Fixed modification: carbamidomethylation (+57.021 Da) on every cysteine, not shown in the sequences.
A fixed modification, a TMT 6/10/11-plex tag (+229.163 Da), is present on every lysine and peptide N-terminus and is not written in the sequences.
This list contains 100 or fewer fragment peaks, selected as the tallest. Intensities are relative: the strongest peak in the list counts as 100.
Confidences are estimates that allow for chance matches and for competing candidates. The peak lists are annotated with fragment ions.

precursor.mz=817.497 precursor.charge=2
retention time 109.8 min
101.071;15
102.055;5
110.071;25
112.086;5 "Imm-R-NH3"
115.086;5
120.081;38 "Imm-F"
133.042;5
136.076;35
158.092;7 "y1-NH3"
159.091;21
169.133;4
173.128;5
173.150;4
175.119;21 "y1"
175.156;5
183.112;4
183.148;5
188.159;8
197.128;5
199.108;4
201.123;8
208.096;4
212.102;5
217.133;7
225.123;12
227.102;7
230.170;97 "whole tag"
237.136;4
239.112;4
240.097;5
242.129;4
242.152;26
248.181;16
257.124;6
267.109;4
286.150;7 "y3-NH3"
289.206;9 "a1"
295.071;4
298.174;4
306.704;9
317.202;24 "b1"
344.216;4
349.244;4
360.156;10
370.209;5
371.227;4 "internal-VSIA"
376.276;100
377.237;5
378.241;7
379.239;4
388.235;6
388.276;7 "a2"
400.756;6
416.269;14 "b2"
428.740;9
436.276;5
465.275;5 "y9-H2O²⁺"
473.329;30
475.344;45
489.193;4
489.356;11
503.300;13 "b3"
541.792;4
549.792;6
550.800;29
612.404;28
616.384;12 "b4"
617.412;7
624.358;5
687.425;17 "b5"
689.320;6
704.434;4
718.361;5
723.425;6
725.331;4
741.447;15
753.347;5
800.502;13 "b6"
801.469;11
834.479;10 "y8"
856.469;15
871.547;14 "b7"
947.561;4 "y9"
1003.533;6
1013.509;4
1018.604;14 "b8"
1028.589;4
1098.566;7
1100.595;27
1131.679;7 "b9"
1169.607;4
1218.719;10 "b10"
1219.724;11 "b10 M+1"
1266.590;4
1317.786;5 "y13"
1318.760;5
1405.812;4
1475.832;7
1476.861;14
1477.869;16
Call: SVSIALAFLSLGAR
Estimated probability: 0.99
PTMs: only the fixed ones
Elemental formula: C72[13C]4H129N18[15N]O20
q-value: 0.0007
Precursor neutral mass: 1632.979 Da
Cleavage: one end was not made by the enzyme
Residues the ladder does not order: L11-A13

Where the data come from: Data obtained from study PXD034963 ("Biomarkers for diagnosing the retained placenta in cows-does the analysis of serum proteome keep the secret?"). Sample from Bos taurus. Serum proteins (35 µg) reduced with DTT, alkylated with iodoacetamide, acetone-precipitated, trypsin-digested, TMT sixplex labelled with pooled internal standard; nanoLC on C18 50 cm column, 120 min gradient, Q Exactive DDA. Experimental condition: material: serum; time: 12-24 h after calving; mixed groups: retained placenta and physiologic puerperium samples plus pooled internal standard. Enzymatic digestion was performed using trypsin. MS used: Q Exactive.